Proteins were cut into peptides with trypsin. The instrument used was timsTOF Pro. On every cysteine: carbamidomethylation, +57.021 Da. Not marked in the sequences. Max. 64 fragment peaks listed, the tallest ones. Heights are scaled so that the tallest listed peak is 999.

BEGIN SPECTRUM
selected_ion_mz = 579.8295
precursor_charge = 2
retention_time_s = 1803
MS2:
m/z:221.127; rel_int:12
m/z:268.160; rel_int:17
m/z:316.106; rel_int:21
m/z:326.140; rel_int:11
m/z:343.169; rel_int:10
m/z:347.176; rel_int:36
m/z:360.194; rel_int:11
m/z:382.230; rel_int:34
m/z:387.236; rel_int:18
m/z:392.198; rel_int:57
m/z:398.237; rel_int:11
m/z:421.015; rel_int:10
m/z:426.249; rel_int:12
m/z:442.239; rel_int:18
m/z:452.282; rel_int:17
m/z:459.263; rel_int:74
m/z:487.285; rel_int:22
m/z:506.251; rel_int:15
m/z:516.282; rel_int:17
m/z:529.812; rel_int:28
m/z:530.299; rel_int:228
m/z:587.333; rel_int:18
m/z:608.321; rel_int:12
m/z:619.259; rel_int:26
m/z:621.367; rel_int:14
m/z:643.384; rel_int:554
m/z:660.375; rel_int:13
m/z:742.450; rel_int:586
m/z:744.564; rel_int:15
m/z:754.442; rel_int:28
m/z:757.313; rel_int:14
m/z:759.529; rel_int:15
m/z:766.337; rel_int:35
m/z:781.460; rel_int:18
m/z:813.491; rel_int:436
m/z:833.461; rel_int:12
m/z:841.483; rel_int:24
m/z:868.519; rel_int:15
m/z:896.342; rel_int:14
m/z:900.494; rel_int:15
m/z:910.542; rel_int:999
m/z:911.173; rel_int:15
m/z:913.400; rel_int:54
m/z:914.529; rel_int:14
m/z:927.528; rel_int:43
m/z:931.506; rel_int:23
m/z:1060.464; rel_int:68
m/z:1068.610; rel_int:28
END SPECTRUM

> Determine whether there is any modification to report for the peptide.
No, none.

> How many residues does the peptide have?
It has 11 residues.

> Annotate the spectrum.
{"y3 +NAR": 360.194, "y4 +V": 459.263, "y5 +A": 530.299, "y6 +L": 643.384, "y7 +V": 742.450, "y8 +A": 813.491, "y9 +P": 910.542, "b5": 516.282, "y3-17": 343.169, "y4-17": 442.239, "b8-18": 781.460, "a2": 221.127, "int LAVN": 398.237, "int PAVLA": 452.282}

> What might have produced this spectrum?
TFPAVLAVNAR
ID confidence: secure

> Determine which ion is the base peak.
That's y9 at m/z 910.542, in other words the last 9 residues (PAVLAVNAR), charge 1+.

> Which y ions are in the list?
y3, y4, y5, y6, y7, y8 and y9.

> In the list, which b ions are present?
b5.

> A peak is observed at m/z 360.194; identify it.
m/z 360.194 is y3: the last 3 residues (NAR), charge 1+.